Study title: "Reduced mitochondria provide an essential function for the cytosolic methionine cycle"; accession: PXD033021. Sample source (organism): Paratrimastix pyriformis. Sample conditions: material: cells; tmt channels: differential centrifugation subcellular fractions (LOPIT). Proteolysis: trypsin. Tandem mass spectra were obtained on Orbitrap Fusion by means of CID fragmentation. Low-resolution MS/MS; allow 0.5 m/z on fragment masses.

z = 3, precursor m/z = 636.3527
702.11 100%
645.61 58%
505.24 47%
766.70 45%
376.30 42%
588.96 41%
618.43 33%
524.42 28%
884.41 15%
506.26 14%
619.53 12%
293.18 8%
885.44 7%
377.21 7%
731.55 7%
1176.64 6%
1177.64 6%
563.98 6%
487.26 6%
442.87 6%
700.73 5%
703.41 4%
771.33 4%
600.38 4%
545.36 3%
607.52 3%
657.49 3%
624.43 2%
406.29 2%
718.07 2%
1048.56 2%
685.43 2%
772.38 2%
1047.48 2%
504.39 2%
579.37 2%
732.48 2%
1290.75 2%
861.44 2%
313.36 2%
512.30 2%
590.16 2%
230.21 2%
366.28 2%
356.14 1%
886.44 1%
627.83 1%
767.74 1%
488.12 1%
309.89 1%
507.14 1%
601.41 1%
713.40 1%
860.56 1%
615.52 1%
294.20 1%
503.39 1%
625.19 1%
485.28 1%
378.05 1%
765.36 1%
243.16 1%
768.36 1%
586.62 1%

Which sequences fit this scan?
[+229.1629]-EADPELYEIIEK[+229.1629]
P(correct): 99%

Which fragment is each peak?
y1 at 376.30, y1+i at 377.21, b6^2 at 442.87, y2-18 at 487.26, y2-18+i at 488.12, y2 at 505.24, y2+i at 506.26, b7^2 at 524.42, b3 at 545.36, b8^2 at 588.96, y3-18 at 600.38, y3-18+i at 601.41, y3 at 618.43, y3+i at 619.53, b9^2 at 645.61, b10^2 at 702.11, y4 at 731.55, y4+i at 732.48, b11^2 at 766.70, b5 at 771.33, b5+i at 772.38, b6 at 884.41, b6+i at 885.44, b8 at 1176.64

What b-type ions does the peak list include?
b3, b5, b6, b7, b8, b9, b10 and b11.

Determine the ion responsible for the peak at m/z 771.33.
The identity of the m/z 771.33 peak is b5: the first 5 residues (EADPE), charge 1+.

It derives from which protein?
Serine hydroxymethyltransferase (PAPYR_1430, M4QUY1), residues 26 to 37.